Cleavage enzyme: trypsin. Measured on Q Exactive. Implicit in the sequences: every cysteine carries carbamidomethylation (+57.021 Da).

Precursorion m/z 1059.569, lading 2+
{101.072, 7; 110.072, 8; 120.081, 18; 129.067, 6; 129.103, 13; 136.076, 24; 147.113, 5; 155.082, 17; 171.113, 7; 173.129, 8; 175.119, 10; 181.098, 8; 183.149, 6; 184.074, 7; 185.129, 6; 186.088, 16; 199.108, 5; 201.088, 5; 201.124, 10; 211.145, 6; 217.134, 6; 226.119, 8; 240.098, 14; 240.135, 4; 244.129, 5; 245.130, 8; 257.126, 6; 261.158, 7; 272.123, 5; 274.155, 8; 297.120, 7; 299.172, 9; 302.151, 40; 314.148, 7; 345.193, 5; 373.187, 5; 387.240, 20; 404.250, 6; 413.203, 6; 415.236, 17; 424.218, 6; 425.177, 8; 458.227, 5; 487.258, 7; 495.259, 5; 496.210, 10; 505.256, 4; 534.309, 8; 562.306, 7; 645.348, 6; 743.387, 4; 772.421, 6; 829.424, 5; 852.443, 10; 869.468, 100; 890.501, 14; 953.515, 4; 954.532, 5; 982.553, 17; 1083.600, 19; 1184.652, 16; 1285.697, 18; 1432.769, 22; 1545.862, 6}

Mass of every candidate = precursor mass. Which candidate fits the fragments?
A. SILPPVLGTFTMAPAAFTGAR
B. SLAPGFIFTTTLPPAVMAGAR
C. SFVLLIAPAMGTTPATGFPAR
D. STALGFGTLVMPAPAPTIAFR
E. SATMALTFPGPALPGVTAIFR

B, which is SLAPGFIFTTTLPPAVMAGAR.

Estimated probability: 99%
Ions assigned: 175.12 y1, 505.26 y5, 772.42 y8, 869.47 y9, 982.55 y10, 1083.60 y11, 1184.65 y12, 1285.70 y13, 1432.77 y14, 1545.86 y15, 201.12 b2, 852.44 y9-NH3, 173.13 a2, 226.12 int APG, 302.15 int PGF, 373.19 int APGF, 415.24 int PGFI, 562.31 int PGFIF, 120.08 immonium F